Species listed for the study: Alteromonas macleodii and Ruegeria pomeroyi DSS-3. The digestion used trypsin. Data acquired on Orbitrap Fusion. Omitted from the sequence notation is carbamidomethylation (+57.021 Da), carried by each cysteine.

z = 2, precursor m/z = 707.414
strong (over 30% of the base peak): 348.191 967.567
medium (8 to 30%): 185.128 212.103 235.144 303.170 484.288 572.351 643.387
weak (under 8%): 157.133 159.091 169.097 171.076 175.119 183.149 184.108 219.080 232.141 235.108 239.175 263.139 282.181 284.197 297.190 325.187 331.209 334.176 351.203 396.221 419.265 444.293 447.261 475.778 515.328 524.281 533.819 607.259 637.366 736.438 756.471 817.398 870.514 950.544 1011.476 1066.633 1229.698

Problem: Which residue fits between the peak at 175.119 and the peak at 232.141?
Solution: Taking the difference yields 57.022, in agreement with glycine (G), residue mass 57.021.

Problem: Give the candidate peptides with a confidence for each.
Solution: LAYVPNIAGALVGR
Probability: 0.99

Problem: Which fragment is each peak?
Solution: a2 157.133, y1 175.119, internal PN-CO 184.108, b2 185.128, internal PN 212.103, y2 232.141, internal AY 235.108, internal YV-CO 235.144, internal YV 263.139, internal ALV 284.197, internal PNI 325.187, y3 331.209, internal AYV 334.176, b3 348.191, internal PNIA 396.221, a4 419.265, y4 444.293, b4 447.261, y10-NH3 2+ 475.778, y10 2+ 484.288, y5 515.328, internal PNIAGA 524.281, y11 2+ 533.819, y6 572.351, y7 643.387, y8 756.471, y9 870.514, y10-NH3 950.544, y10 967.567, y11 1066.633, y12 1229.698

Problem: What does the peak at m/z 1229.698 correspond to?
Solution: The ion y12 gives the peak at m/z 1229.698; it corresponds to the last 12 residues (YVPNIAGALVGR), charge 1+.

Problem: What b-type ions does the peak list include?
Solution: b2, b3 and b4.

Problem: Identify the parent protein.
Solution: 1-(5-phosphoribosyl)-5-[(5-phosphoribosylamino)methylideneamino] imidazole-4-carboxamide isomerase 2 (hisA2, Q5LR59, Ruegeria pomeroyi), residues 207 to 220.

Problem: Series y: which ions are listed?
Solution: y1, y2, y3, y4, y5, y6, y7, y8, y9, y10, y11 and y12.